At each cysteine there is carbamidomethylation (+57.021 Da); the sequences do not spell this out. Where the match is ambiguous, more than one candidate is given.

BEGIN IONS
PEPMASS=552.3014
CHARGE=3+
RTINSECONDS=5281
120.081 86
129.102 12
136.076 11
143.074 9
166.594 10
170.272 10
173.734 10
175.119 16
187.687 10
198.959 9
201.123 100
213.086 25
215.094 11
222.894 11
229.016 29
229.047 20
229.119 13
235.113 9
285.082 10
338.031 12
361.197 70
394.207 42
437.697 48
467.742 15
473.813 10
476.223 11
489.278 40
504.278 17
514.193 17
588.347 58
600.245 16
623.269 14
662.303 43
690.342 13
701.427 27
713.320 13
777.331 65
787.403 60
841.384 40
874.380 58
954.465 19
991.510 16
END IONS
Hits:
* AFEHDLQLLVSQVR	99%
Modifications: none
Cleavages seen: 7 of 13
From protein: Spectrin beta chain, non-erythrocytic 4 (SPTBN4, Q9H254)
Protein positions: 1879-1892
Organism: Homo sapiens
Observed mass: 1653.882 Da
Order taken from the database: A1-D5, S11-V13
Interpreted peaks: {"y(1)": 175.119, "y(4)": 489.278, "y(5)": 588.347, "y(6)": 701.427, "b(5)": 600.245, "b(6)": 713.320, "b(7)": 841.384, "b(8)": 954.465, "imm(F)": 120.081}
Another precursor seems to contribute: DLPDWDWR, charge 2, m/z 551.75; its peaks: b(2) 229.119, y(2) 361.197, y(3) 476.223, y(4) 662.303, y(5) 777.331, y(6) 874.380

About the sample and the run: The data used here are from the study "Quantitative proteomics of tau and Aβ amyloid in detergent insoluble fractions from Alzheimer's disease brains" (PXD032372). The origin of the sample is Homo sapiens. Experimental condition: material: frontal cortex; clinical group: Alzheimer's disease. Cleavage enzyme: trypsin. MS2 spectra: HCD, acquired on Orbitrap Eclipse.